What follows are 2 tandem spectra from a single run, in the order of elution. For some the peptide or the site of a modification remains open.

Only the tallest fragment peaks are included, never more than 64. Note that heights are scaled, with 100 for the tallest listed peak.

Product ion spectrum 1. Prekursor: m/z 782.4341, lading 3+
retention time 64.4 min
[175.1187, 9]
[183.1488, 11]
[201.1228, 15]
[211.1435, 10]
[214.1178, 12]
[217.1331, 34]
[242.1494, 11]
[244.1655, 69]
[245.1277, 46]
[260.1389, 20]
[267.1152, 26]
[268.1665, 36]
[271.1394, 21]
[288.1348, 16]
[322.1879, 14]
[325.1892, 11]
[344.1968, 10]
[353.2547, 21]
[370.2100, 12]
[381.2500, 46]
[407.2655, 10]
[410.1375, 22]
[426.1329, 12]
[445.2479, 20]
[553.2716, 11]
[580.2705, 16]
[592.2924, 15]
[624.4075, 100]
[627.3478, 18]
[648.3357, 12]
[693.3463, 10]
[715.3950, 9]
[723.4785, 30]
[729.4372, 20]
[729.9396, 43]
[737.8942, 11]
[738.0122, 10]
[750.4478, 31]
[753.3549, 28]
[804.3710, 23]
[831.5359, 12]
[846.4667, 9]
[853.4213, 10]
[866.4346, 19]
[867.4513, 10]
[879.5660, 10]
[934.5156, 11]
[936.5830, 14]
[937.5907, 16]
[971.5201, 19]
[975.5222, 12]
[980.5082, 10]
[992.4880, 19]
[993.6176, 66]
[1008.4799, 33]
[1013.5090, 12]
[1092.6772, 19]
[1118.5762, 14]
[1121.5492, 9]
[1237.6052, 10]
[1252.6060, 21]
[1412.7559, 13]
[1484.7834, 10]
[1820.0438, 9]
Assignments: 244.1655 = y(2) +PK, 624.4075 = y(6), 723.4785 = y(7) +V, 879.5660 = y(9) +GV, 936.5830 = y(10) +G, 993.6176 = y(11) +G, 1092.6772 = y(12) +V, 410.1375 = b(3) +MYD, 1008.4799 = b(8), 553.2716 = b(9)++ +P, 1252.6060 = b(10) +F, 753.3549 = b(14)-NH3++, 267.1152 = a(2), 214.1178 = internal-VGG, 268.1665 = internal-PGL, 271.1394 = internal-VGGG, 344.1968 = internal-PFV, 381.2500 = internal-PGLI, 937.5907 = y(10) 13C
First choice: MYDLKPM(ox)LPFVGGGVVPGLIPK via the M+1 peak - 0.65; M(ox)YDLKPMLPFVGGGVVPGLIPK via the M+1 peak - 0.15; MYDLKPMLP(ox)FVGGGVVPGLIPK via the M+1 peak - 0.05

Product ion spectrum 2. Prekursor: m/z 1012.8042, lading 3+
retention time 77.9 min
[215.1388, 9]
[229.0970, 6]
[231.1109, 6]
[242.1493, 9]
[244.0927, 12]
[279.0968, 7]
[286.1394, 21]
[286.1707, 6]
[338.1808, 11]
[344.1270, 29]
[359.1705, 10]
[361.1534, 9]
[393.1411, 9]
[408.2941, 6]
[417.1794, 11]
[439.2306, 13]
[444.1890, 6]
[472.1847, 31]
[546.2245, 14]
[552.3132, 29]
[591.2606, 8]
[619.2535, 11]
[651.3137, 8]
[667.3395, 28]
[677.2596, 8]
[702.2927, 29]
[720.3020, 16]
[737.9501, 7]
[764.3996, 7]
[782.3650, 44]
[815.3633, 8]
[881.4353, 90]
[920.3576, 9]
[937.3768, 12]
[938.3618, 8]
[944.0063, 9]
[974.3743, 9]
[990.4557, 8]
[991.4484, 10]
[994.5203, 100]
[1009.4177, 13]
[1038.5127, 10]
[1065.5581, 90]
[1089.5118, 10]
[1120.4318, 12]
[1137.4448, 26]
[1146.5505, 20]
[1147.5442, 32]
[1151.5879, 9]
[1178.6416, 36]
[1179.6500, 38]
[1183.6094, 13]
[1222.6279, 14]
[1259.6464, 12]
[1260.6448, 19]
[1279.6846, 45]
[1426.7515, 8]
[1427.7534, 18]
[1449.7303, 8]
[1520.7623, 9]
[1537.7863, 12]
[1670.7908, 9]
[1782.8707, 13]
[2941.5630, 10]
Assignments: 338.1808 = y(2) +YR, 439.2306 = y(3) +T, 552.3132 = y(4) +L, 667.3395 = y(5) +D, 782.3650 = y(6) +D, 881.4353 = y(7) +V, 994.5203 = y(8) +I, 1065.5581 = y(9) +A, 1178.6416 = y(10) +L, 1279.6846 = y(11) +T, 1426.7515 = y(12) +F, 937.3768 = b(8), 1137.4448 = b(10) +AE, 1537.7863 = y(13)-NH3, 1782.8707 = y(15)-H2O, 546.2245 = b(5)-NH3, 677.2596 = b(6)-NH3, 920.3576 = b(8)-NH3, 1120.4318 = b(10)-NH3, 215.1388 = internal-TL, 244.0927 = internal-NE, 279.0968 = internal-YD, 344.1270 = internal-PMD, 393.1411 = internal-YDN, 472.1847 = internal-PMDQ, 619.2535 = internal-PMDQF, 720.3020 = internal-PMDQFT, 1179.6500 = y(10) 13C, 1427.7534 = y(12) 13C
First choice: AVYDNMNEAEPMDQFTLAIVDDLTYR via the M+2 peak - 0.98
Mods: none | Share of listed intensity explained: 67% | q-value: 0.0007 | Order not fixed by the main ion series: A1-E8, A9-E10, P11-Q14, Y25-R26

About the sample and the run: Organisms in this study: Anaerostipes caccae and Pseudoramibacter alactolyticus. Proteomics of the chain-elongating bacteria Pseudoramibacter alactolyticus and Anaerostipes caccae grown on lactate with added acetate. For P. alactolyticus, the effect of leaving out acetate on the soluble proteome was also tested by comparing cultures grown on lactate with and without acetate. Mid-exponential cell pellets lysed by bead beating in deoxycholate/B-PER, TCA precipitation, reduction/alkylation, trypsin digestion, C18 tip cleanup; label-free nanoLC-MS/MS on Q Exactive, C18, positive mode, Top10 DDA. Experimental condition: material: cells; time: mid-exponential phase. Proteins were digested with trypsin. The fragmentation method was HCD, and the measurements were made on Q Exactive.